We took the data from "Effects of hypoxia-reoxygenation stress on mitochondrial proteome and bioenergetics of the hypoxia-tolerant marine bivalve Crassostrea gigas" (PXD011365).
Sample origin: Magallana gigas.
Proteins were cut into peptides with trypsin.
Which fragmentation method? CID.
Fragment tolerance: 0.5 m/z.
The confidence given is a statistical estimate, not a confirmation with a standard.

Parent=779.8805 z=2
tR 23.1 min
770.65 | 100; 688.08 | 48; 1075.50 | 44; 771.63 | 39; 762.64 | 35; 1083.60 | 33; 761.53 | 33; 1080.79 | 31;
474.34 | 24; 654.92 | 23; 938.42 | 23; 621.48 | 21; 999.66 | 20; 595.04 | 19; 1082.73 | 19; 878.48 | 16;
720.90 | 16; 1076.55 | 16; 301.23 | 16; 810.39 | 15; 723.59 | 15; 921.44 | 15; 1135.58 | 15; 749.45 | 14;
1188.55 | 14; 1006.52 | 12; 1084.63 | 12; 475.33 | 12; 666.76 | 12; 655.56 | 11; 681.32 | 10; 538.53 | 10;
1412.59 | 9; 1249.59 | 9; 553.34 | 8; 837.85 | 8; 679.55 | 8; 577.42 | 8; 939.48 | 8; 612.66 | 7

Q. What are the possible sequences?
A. LAGELHQEQENYK
Confidence: 0.99

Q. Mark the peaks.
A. y8++ at 538.53, y4 at 553.34, y9++ at 595.04, b6 at 621.48, y5 at 681.32, y11++ at 688.08, y12++ at 723.59, b7 at 749.45, p-H2O++ at 770.65, y6 at 810.39, b8 at 878.48, y7-NH3 at 921.44, y7 at 938.42, y7 isotope at 939.48, b9 at 1006.52, y8 at 1075.50, y8 isotope at 1076.55, b10 at 1135.58, y9 at 1188.55, b11 at 1249.59, b12 at 1412.59

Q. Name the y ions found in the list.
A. y4, y5, y6, y7, y8, y9, y11 and y12.

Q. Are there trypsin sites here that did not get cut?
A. Count: 0.

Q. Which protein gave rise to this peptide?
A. Paramyosin (CGI_10001653, K1QTC1), residues 745 to 757 (not unique: other genes encoding it, 1).